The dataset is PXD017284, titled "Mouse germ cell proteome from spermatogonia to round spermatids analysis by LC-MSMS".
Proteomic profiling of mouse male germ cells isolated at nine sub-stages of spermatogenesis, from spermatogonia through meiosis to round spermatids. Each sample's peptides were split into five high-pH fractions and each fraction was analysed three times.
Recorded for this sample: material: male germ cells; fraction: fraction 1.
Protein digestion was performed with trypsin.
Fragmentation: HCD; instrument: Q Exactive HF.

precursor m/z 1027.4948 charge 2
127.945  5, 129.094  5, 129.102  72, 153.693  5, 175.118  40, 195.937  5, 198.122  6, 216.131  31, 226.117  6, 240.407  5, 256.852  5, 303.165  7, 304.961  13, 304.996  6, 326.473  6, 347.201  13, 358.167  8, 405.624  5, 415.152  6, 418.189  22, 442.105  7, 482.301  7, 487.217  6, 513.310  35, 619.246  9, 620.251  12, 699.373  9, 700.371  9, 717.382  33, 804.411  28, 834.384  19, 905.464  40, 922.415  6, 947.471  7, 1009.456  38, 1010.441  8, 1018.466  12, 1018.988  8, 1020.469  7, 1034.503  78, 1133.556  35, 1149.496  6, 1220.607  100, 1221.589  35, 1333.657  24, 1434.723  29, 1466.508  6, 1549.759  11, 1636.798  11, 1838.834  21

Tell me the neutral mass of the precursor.
Applying (m/z − 1.00728) × 2 yields 2052.975 Da.

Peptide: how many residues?
Residue count: 20.

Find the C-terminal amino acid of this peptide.
Arginine, R.

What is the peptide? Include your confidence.
#1 SKSDSDTLSVETSPSSVATR	0.99

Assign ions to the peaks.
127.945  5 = none, 129.094  5 = none, 129.102  72 = none, 153.693  5 = none, 175.118  40 = y1, 195.937  5 = none, 198.122  6 = b2-H2O, 216.131  31 = b2, 226.117  6 = none, 240.407  5 = none, 256.852  5 = none, 303.165  7 = b3, 304.961  13 = none, 304.996  6 = none, 326.473  6 = none, 347.201  13 = y3, 358.167  8 = none, 405.624  5 = none, 415.152  6 = none, 418.189  22 = b4, 442.105  7 = none, 482.301  7 = none, 487.217  6 = b5-H2O, 513.310  35 = none, 619.246  9 = none, 620.251  12 = b6, 699.373  9 = y7-H2O, 700.371  9 = y7-NH3, 717.382  33 = y7, 804.411  28 = y8, 834.384  19 = b8, 905.464  40 = y9, 922.415  6 = none, 947.471  7 = none, 1009.456  38 = none, 1010.441  8 = none, 1018.466  12 = p-H2O²⁺, 1018.988  8 = p-NH3²⁺, 1020.469  7 = b10, 1034.503  78 = y10, 1133.556  35 = y11, 1149.496  6 = b11, 1220.607  100 = y12, 1221.589  35 = none, 1333.657  24 = none, 1434.723  29 = y14, 1466.508  6 = none, 1549.759  11 = y15, 1636.798  11 = y16, 1838.834  21 = y18

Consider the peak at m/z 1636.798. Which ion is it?
At m/z 1636.798: y16, corresponding to the last 16 residues (SDTLSVETSPSSVATR), charge 1+.

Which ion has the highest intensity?
The ion observed at m/z 1220.607 is y12. It represents the last 12 residues (SVETSPSSVATR), charge 1+.